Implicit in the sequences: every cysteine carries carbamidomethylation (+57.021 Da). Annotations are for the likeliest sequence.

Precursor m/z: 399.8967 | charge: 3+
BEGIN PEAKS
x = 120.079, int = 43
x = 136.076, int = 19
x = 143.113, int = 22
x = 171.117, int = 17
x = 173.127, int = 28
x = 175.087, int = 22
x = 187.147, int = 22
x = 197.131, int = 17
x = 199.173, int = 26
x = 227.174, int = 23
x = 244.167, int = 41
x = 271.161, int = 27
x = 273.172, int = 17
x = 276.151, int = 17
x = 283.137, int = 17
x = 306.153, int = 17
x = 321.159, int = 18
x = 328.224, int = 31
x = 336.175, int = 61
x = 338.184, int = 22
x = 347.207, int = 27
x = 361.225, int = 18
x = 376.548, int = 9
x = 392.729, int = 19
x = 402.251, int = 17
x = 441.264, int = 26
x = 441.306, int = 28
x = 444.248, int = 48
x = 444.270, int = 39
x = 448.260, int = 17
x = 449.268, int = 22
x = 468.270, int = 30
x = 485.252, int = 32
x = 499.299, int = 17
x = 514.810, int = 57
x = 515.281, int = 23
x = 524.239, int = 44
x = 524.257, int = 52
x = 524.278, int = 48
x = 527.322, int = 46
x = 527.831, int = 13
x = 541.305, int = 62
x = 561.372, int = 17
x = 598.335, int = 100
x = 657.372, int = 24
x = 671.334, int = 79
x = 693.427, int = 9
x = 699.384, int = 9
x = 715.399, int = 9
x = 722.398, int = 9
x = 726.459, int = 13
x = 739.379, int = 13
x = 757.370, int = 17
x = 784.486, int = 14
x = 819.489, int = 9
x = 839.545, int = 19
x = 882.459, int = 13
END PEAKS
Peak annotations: 187.147 -> a2, 197.131 -> b2-H2O, 271.161 -> y5²⁺, 328.224 -> b3, 347.207 -> y3, 441.306 -> b4, 444.248 -> y4, 524.278 -> y5-NH3, 541.305 -> y5, 657.372 -> b6, 739.379 -> y7-H2O, 757.370 -> y7
Plausible peptides:
#1 LTLLTDPPTAR [0.85]
Modified residues: none
Molecular formula: C53H92N14O17
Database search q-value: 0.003
Precursor neutral mass: 1196.668 Da
Residues whose order the peaks leave open: L1-L3, T5-D6, T9-R11

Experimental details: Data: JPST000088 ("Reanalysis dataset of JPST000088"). Biological source: Homo sapiens. Protein digestion was performed with trypsin. MS instrument: TripleTOF 5600.